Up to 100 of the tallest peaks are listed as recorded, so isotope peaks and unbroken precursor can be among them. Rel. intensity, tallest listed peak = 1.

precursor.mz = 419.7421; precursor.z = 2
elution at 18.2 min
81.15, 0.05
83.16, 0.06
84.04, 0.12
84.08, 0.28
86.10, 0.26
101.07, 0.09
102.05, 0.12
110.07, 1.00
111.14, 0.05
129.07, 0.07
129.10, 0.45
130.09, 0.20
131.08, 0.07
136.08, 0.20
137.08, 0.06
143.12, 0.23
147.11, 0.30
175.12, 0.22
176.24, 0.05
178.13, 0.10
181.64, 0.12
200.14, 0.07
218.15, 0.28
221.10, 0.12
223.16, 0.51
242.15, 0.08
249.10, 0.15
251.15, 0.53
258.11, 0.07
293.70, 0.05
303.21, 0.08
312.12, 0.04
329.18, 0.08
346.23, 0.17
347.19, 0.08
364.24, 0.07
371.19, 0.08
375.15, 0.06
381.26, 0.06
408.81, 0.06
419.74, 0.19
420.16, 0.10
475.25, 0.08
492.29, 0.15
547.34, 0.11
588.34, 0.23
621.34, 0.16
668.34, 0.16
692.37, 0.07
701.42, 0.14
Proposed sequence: HLLQEAK [very high, 99%]
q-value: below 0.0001
Fragment matches: y1 +K at 147.11, y2 +A at 218.15, y3 +E at 347.19, y4 +Q at 475.25, y5 +L at 588.34, y6 +L at 701.42, b2 +HL at 251.15, b3 +L at 364.24, b4 +Q at 492.29, b5 +E at 621.34, b6 +A at 692.37, y1-H2O at 129.10, y1-NH3 at 130.09, y2-H2O at 200.14, y3-H2O at 329.18, b3-H2O at 346.23, a2 at 223.16, precursor²⁺ at 419.74, internal LQ at 242.15, internal QE at 258.11, internal LQE at 371.19, imm(E-H2O) at 84.04, imm(K-NH3) at 84.08, imm(L/I) at 86.10, imm(Q) at 101.07, imm(E) at 102.05, imm(H) at 110.07

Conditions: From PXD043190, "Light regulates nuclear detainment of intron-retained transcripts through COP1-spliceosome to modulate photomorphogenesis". Sample organism: Arabidopsis thaliana. Conditions of this sample: genotype: DCS2 overexpression (YFP tag); treatment: immunoprecipitation bait DCS2 (YFP tag). For digestion, trypsin was used. The instrument in this experiment was Orbitrap Fusion; ions were fragmented by HCD.